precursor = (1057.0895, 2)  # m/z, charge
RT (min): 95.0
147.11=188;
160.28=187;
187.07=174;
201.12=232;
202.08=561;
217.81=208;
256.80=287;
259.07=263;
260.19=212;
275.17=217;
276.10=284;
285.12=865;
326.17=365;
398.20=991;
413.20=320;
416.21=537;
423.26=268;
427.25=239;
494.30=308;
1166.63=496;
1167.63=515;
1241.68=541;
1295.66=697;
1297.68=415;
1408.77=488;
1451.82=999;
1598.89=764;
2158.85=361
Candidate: NSTIVFPLPIDMLQGIVGAK
Certainty: 90%
Chemical formula: C97H161N23O27S; Matched intensity: 52%; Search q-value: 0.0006; Observed mass: 2112.164 Da
Fragment ions:
147.11=188 y1;
160.28=187 n/a;
187.07=174 n/a;
201.12=232 y2-NH3;
202.08=561 b2;
217.81=208 n/a;
256.80=287 n/a;
259.07=263 n/a;
260.19=212 n/a;
275.17=217 y3;
276.10=284 n/a;
285.12=865 b3-H2O;
326.17=365 internal PID;
398.20=991 b4-H2O;
413.20=320 n/a;
416.21=537 b4;
423.26=268 n/a;
427.25=239 n/a;
494.30=308 n/a;
1166.63=496 n/a;
1167.63=515 n/a;
1241.68=541 y12;
1295.66=697 n/a;
1297.68=415 n/a;
1408.77=488 n/a;
1451.82=999 y14;
1598.89=764 y15;
2158.85=361 n/a
Likely also present: ADLEM[+15.9949]QIESLTEELAYLK, charge 2, m/z 1056.52; its peaks: 187.07 b2 | 260.19 y2 | 423.26 y3 | 494.30 y4 | 1166.63 y10 | 1295.66 y11

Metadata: The origin of the sample is Canis lupus familiaris. The sample: strain: MDCK; material: cells; genotype: FLAG-tagged ASK1 stable expression with tetracycline-inducible Scrib shRNA; extract: biotin switch, anti-FLAG immunoprecipitation of ASK1, trypsin digest. Enzyme used for proteolysis: trypsin. Acquisition instrument: Q Exactive.